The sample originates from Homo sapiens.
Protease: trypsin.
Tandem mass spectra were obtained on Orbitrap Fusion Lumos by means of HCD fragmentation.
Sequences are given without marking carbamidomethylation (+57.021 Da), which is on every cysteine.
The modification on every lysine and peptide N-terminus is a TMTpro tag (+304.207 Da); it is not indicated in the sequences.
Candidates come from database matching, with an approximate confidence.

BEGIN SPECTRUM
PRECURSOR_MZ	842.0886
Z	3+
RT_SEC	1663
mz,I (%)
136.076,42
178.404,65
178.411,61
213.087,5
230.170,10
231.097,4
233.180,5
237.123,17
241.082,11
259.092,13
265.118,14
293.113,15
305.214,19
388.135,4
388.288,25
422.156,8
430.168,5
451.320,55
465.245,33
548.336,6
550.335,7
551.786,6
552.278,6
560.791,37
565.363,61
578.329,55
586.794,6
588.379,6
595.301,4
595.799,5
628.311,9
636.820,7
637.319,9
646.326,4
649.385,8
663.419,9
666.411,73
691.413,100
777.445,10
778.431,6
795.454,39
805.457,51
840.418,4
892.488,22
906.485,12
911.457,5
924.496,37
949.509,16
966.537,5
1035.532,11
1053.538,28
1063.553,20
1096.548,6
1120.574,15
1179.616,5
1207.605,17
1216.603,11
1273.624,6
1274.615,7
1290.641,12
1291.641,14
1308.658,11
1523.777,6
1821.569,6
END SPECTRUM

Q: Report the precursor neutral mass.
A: Subtract 1.00728 from the m/z and multiply the result by 3: 2523.244 Da.

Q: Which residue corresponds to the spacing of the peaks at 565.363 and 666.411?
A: The residue matching the gap of 101.048 is threonine (T), residue mass 101.048.

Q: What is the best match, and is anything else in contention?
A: CLINSGNGSTYEEETNK
Certainty: 99%

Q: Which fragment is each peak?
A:
imm(Y) 136.08
internal ET-H2O 213.09
internal ET 231.10
internal TY-CO 237.12
internal EE-H2O 241.08
internal EE 259.09
internal TY 265.12
internal YE 293.11
whole tag 305.21
internal EEE 388.14
internal YEE 422.16
y1 451.32
b1 465.25
y2-NH3 548.34
a2 550.34
y2 565.36
b2 578.33
y3-NH3 649.39
a3 663.42
y3 666.41
b3 691.41
y4-H2O 777.45
y4-NH3 778.43
y4 795.45
b4 805.46
b5 892.49
y5-H2O 906.49
y5 924.50
b6 949.51
y6-H2O 1035.53
y6 1053.54
b7 1063.55
b8 1120.57
a9 1179.62
b9 1207.61
y7 1216.60
b10-H2O 1290.64
b10-H2O isotope 1291.64
b10 1308.66

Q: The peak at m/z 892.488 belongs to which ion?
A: The ion observed at m/z 892.488 is b5. It represents the first 5 residues (CLINS), charge 1+.